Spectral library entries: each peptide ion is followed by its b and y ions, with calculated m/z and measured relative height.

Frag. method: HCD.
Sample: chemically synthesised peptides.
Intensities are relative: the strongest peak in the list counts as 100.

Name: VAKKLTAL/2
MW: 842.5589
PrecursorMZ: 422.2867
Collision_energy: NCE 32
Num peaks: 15
132.102 45 y(1)
171.113 36 b(2)
203.139 25 y(2)
304.187 4 y(3)
337.234 37 y(6)++
356.739 6 b(7)++
372.753 42 y(7)++
417.271 3 y(4)
427.303 5 b(4)
540.387 8 b(5)
545.366 30 y(5)
641.434 7 b(6)
673.461 100 y(6)
712.472 13 b(7)
744.498 52 y(7)

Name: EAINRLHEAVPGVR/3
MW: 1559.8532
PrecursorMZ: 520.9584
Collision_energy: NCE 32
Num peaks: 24
175.119 10 y(1)
201.087 11 b(2)
214.634 16 y(4)++
331.209 5 y(3)
417.733 19 b(7)++
428.262 100 y(4)
432.738 7 y(8)++
482.254 27 b(8)++
517.773 38 b(9)++
527.330 16 y(5)
567.307 11 b(10)++
584.315 6 b(5)
598.367 37 y(6)
615.833 5 b(11)++
624.352 31 y(11)++
680.894 44 y(12)++
697.399 9 b(6)
716.413 16 y(13)++
727.410 29 y(7)
834.458 5 b(7)
864.469 3 y(8)
977.553 1 y(9)
1034.538 2 b(9)
1133.606 2 b(10)

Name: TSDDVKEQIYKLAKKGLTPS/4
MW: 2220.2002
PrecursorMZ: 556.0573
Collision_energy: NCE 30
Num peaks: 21
189.087 30 b(2)
203.103 65 y(2)
304.114 2 b(3)
304.150 3 y(3)
419.141 6 b(4)
457.787 3 y(9)++
568.673 3 y(15)+++
601.696 26 y(16)+++
603.366 4 y(11)++
640.026 27 b(17)+++
659.908 3 y(12)++
673.709 30 b(18)+++
678.381 100 y(18)+++
707.391 84 y(19)+++
730.446 3 y(7)
788.459 10 y(14)++
801.483 11 y(8)
852.506 8 y(15)++
902.041 2 y(16)++
914.567 4 y(9)
959.536 8 b(17)++

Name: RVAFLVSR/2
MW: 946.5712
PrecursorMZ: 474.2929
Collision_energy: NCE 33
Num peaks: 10
175.119 100 y(1)
262.151 9 y(2)
327.214 5 b(3)
361.219 7 y(3)
587.366 55 b(5)
621.372 15 y(5)
686.435 37 b(6)
692.409 55 y(6)
773.467 25 b(7)
791.477 80 y(7)

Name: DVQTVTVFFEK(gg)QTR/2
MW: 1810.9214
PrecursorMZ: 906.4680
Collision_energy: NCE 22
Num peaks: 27
175.119 6 y(1)
215.103 3 b(2)
276.167 8 y(2)
343.161 11 b(3)
404.225 12 y(3)
444.209 18 b(4)
543.277 19 b(5)
635.333 2 y(9)++
644.325 13 b(6)
646.363 12 y(4)
735.391 11 y(11)++
743.393 9 b(7)
775.406 18 y(5)
799.420 24 y(12)++
848.954 3 y(13)++
890.462 11 b(8)
922.474 34 y(6)
1037.530 4 b(9)
1069.542 83 y(7)
1166.573 3 b(10)
1168.611 27 y(8)
1269.659 100 y(9)
1368.727 13 y(10)
1408.711 4 b(11)
1469.775 12 y(11)
1536.769 2 b(12)
1637.817 4 b(13)

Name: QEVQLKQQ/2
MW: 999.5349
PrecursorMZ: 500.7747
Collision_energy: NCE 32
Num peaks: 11
147.076 37 y(1)
258.108 100 b(2)
275.135 29 y(2)
357.177 34 b(3)
363.711 12 b(6)++
403.230 69 y(3)
516.314 62 y(4)
644.373 37 y(5)
726.414 15 b(6)
743.441 37 y(6)
872.484 12 y(7)

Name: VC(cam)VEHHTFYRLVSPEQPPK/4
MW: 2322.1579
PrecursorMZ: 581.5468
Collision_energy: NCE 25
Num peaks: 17
147.113 3 y(1)
260.106 16 b(2)
341.218 10 y(3)
348.190 3 y(6)++
432.195 3 b(7)++
566.970 9 y(14)+++
575.956 3 b(14)+++
612.657 4 y(15)+++
655.671 8 y(16)+++
661.656 4 b(16)+++
688.694 97 y(17)+++
730.898 4 y(12)++
742.037 100 y(18)+++
781.422 14 y(13)++
814.904 4 b(13)++
849.952 8 y(14)++
991.981 3 b(16)++

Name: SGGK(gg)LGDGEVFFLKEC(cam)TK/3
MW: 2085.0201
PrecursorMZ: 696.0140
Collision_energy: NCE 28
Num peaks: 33
145.061 3 b(2)
147.113 5 y(1)
202.082 2 b(3)
248.160 2 y(2)
333.168 2 y(5)++
389.710 2 y(6)++
408.191 6 y(3)
444.220 26 b(4)
463.244 10 y(7)++
507.746 2 b(10)++
536.778 15 y(8)++
557.304 24 b(5)
581.280 2 b(11)++
586.313 11 y(9)++
614.326 3 b(6)
650.834 2 y(10)++
665.329 21 y(5)
679.345 19 y(11)++
729.353 4 b(7)
736.858 12 y(12)++
765.369 100 y(13)++
778.413 17 y(6)
786.374 2 b(8)
821.911 97 y(14)++
915.417 15 b(9)
925.481 21 y(7)
942.980 3 y(15)++
971.491 6 y(16)++
1014.485 11 b(10)
1072.550 28 y(8)
1161.553 5 b(11)
1171.618 5 y(9)
1308.622 3 b(12)

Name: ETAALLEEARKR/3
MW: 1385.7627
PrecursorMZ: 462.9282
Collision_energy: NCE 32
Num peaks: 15
175.119 38 y(1)
231.098 5 b(2)
265.680 8 y(4)++
303.214 4 y(2)
330.201 10 y(5)++
394.722 24 y(6)++
451.264 100 y(7)++
507.806 96 y(8)++
530.352 4 y(4)
543.325 84 y(9)++
578.844 79 y(10)++
629.367 14 y(11)++
659.395 3 y(5)
788.437 4 y(6)
901.521 2 y(7)

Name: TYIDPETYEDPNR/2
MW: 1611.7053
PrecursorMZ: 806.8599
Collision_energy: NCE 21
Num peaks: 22
265.118 100 b(2)
378.202 26 b(3)
386.215 25 y(3)
493.229 63 b(4)
501.242 12 y(4)
560.749 51 y(9)++
590.282 1 b(5)
618.262 21 y(10)++
630.284 10 y(5)
674.804 32 y(11)++
719.325 4 b(6)
756.336 4 y(12)++
793.348 15 y(6)
820.372 7 b(7)
894.395 10 y(7)
983.436 4 b(8)
1023.438 4 y(8)
1112.478 4 b(9)
1120.491 94 y(9)
1227.505 7 b(10)
1235.517 53 y(10)
1348.602 29 y(11)